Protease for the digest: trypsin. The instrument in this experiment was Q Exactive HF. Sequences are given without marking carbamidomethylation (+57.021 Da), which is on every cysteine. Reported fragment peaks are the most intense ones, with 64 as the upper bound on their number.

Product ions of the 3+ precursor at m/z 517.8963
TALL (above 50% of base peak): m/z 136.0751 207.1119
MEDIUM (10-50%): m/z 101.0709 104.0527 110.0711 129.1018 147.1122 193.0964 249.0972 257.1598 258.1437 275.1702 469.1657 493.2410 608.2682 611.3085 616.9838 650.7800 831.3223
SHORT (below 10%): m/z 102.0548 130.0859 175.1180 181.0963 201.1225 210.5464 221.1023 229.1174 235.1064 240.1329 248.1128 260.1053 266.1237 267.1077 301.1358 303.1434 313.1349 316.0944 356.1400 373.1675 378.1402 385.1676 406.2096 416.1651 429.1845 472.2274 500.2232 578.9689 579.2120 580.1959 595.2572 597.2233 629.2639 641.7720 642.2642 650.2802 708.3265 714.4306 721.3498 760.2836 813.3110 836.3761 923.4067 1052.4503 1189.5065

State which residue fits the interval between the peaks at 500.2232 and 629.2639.
gap=129.0407; residue=glutamate (E); residue mass=129.0426

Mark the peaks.
Q immonium = 101.0709; E immonium = 102.0548; M immonium = 104.0527; H immonium = 110.0711; y1-18 = 129.1018; y1-17 = 130.0859; Y immonium = 136.0751; y1 = 147.1122; internal DL-28 = 201.1225; a2 = 207.1119; internal DL = 229.1174; b2 = 235.1064; internal HE-18 = 249.0972; y2-18 = 257.1598; y2-17 = 258.1437; internal MQ = 260.1053; internal QH = 266.1237; internal HE = 267.1077; y2 = 275.1702; y3 = 406.2096; b7(2+) = 416.1651; internal YQH = 429.1845; internal HESD = 469.1657; a4 = 472.2274; y4 = 493.2410; b4 = 500.2232; y10(2+) = 595.2572; y5 = 608.2682; b5 = 629.2639; y11-18(2+) = 650.2802; y11-17(2+) = 650.7800; y6 = 721.3498; b7-18 = 813.3110; b7 = 831.3223; y7 = 836.3761; y8 = 923.4067; y9 = 1052.4503; y10 = 1189.5065

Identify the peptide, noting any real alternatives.
AYQHESDLDSMQK (prob. 0.99)

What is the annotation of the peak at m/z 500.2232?
m/z 500.2232 represents b4, namely the first 4 residues (AYQH), charge 1+.

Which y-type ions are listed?
y1, y2, y3, y4, y5, y6, y7, y8, y9 and y10.